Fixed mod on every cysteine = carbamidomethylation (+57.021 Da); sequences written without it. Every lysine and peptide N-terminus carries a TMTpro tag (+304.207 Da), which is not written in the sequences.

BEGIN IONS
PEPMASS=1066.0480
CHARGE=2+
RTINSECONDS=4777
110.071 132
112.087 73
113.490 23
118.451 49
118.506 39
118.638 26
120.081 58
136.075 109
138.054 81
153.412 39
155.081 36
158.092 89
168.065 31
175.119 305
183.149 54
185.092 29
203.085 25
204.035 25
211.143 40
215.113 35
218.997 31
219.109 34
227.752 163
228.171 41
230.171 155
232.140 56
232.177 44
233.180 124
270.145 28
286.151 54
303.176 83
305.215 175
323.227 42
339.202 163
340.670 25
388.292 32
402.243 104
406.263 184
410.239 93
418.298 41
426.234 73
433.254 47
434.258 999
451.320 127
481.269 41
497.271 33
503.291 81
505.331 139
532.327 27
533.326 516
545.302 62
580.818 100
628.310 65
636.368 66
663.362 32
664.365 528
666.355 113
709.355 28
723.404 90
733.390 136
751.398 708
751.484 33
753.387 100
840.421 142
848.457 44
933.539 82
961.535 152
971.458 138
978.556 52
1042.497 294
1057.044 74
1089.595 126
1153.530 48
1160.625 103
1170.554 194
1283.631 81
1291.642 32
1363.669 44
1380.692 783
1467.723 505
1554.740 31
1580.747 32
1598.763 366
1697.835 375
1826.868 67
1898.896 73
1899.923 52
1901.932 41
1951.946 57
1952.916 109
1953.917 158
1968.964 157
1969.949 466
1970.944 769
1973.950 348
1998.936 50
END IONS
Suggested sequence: EVMSPLQAMSSYTVAGR - 99%
PTMs: only the fixed ones
Chemical formula: C85[13C]7H152N22[15N]2O29S2
Calculated mass: 2130.0774 Da
Share of listed intensity explained: 67%
Bond coverage: 16 of 16
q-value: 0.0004
Protein: Neurolysin, mitochondrial (NLN, Q9BYT8)
Order taken from the database: none
Explained peaks: 112.087 (R-NH3 immonium); 136.075 (Y immonium); 158.092 (y1-NH3); 175.119 (y1); 183.149 (int PL-CO); 185.092 (int SP); 203.085 (int AM); 211.143 (int PL); 215.113 (y2-NH3); 232.140 (y2); 286.151 (y3-NH3); 303.176 (y3); 305.215 (cleaved tag); 339.202 (int PLQ); 402.243 (y4); 406.263 (a1); 410.239 (int PLQA); 426.234 (int SPLQ); 434.258 (b1); 503.291 (y5); 505.331 (a2); 533.326 (b2); 628.310 (int PLQAMS); 636.368 (a3); 664.365 (b3); 666.355 (y6); 723.404 (a4); 733.390 (b4-H2O); 751.398 (b4); 753.387 (y7); 840.421 (y8); 848.457 (b5); 933.539 (a6); 961.535 (b6); 971.458 (y9); 1042.497 (y10); 1057.044 (p-H2O++); 1089.595 (b7); 1153.530 (y11-NH3); 1160.625 (b8); 1170.554 (y11); 1283.631 (y12); 1363.669 (y13-NH3); 1380.692 (y13); 1467.723 (y14); 1580.747 (y15-H2O); 1598.763 (y15); 1697.835 (y16)

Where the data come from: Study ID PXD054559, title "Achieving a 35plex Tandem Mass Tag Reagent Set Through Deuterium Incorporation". Derived from Homo sapiens. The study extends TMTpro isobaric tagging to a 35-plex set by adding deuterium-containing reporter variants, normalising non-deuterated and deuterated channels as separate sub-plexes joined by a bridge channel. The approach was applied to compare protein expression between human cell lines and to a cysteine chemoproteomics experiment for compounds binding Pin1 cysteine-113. Cell lysis in 8 M urea/EPPS, reduction (TCEP), alkylation (iodoacetamide), chloroform-methanol precipitation, Lys-C/trypsin digestion, TMTpro/TMTproD labelling with bridge channel, pooling, Sep-Pak desalting; Orbitrap Exploris 480 / Eclipse LC-MS/MS. Sample conditions: material: cells. The enzyme used for digestion was trypsin. Ions fragmented via HCD.